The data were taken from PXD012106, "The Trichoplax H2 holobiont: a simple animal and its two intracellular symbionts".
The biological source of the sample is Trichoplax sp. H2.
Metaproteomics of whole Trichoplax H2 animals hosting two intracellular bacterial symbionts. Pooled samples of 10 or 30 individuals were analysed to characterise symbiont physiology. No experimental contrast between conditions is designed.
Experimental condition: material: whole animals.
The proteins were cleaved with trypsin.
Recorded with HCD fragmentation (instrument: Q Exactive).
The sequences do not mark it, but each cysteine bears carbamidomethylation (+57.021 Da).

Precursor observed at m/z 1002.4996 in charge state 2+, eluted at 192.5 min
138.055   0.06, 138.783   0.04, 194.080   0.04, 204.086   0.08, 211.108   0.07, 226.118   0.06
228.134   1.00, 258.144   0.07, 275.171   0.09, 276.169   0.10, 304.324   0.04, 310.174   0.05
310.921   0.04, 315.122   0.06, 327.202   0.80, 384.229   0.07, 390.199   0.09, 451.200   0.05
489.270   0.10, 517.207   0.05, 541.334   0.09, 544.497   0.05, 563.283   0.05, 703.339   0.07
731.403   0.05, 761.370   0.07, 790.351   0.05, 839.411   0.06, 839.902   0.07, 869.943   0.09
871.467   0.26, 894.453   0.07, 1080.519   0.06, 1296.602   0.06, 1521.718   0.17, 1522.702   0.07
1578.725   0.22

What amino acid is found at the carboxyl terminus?
Lysine (K).

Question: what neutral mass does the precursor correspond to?
A neutral mass of 2002.985 Da follows from (m/z − 1.00728) × 2.

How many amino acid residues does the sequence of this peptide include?
Length: 18 residues.

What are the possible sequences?
1. VQVVGPQTDADYEIVDQK 99%

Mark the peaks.
228.134,b2
327.202,b3
1578.725,y14
1521.718,y13
489.270,y4
275.171,y2
390.199,y3
258.144,y2-17
761.370,y13^2
211.108,b2-17
894.453,y7
1296.602,y11
226.118,int. PQ
1080.519,y9
839.411,y15^2
310.174,b3-17
731.403,y6